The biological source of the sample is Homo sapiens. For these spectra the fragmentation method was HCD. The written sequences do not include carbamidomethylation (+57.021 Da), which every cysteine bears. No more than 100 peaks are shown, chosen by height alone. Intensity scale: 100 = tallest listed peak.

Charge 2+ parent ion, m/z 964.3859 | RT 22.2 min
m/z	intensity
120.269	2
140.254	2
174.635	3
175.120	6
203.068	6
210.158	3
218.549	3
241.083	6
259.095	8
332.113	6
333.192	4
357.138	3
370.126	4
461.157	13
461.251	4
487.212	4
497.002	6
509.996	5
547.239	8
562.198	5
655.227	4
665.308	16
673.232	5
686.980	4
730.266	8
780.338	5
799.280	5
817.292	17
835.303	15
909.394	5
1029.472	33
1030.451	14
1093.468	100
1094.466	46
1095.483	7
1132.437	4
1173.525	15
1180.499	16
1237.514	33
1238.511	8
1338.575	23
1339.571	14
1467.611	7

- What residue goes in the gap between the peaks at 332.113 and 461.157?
  It works out to 129.044, which fits glutamate (E) (residue mass 129.043).

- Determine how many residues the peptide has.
  Peptide length = 18 residues.

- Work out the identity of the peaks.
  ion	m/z
y(10)	1093.468
y(10) M+1	1094.466
y(10)-CH4SO	1029.472
y(12)	1237.514
y(13)	1338.575
b(8)-H2O	817.292
y(11)	1180.499
y(6)	665.308
y(12)-CH4SO	1173.525
b(8)	835.303
y(13) M+1	1339.571
b(4)	461.157
y(12) M+1	1238.511
internal-EE	259.095
b(7)-H2O	730.266
y(10)^2+	547.239
y(14)	1467.611
b(2)	203.068
b(3)	332.113
y(1)	175.120
internal-EE-H2O	241.083
b(6)-H2O	673.232
y(8)	909.394
y(7)	780.338
y(3)	333.192
y(4)	461.251

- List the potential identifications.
  SDEEETGSPSEDGM(ox)QSAR
Estimated probability: 0.99

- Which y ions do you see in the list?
  y1, y3, y4, y6, y7, y8, y10, y11, y12, y13 and y14.

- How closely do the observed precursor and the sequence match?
  The error is +9.7 ppm, given a calculated m/z of 964.3765.

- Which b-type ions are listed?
  b2, b3, b4 and b8.

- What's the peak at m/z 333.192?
  m/z 333.192 is identified as y(3), representing the last 3 residues (SAR), charge 1+.